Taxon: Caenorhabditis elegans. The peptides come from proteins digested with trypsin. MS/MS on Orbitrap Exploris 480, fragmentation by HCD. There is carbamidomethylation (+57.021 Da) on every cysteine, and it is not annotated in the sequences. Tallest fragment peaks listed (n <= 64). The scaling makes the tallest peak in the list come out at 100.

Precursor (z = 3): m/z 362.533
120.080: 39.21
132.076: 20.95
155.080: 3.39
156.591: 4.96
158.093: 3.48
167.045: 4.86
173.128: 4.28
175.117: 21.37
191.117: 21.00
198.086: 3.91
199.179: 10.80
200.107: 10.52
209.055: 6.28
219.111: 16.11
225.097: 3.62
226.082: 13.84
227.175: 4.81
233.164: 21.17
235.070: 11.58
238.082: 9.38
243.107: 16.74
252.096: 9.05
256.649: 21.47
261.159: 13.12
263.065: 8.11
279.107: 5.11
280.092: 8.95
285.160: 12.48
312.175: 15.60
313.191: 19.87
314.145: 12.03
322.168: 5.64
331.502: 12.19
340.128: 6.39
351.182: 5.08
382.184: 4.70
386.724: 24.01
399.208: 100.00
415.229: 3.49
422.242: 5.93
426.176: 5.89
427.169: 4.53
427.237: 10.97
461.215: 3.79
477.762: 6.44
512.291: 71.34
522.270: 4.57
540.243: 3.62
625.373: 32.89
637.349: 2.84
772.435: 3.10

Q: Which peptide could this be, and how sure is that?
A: NQAFLISHR (confident, 99%)

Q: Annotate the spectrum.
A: 175.117 y1, 312.175 y2, 156.591 y2(2+), 399.208 y3, 200.107 y3(2+), 512.291 y4, 256.649 y4(2+), 625.373 y5, 313.191 y5(2+), 772.435 y6, 386.724 y6(2+), 422.242 y7(2+), 243.107 b2, 314.145 b3, 461.215 b4, 158.093 y1-NH3, 382.184 y3-NH3, 477.762 y8-NH3(2+), 225.097 b2-H2O, 226.082 b2-NH3, 191.117 int(AF-CO), 199.179 int(LI-CO), 219.111 int(AF), 227.175 int(LI), 233.164 int(FL-CO), 261.159 int(FL), 120.080 immonium F

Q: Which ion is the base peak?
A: The peak at m/z 399.208 is the ion y3, which here means the last 3 residues (SHR), charge 1+.

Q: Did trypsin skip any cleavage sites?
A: No missed cleavages.

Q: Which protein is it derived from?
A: Wings apart-like protein homolog 1 (wapl-1, H2L0H5), residues 451 to 459.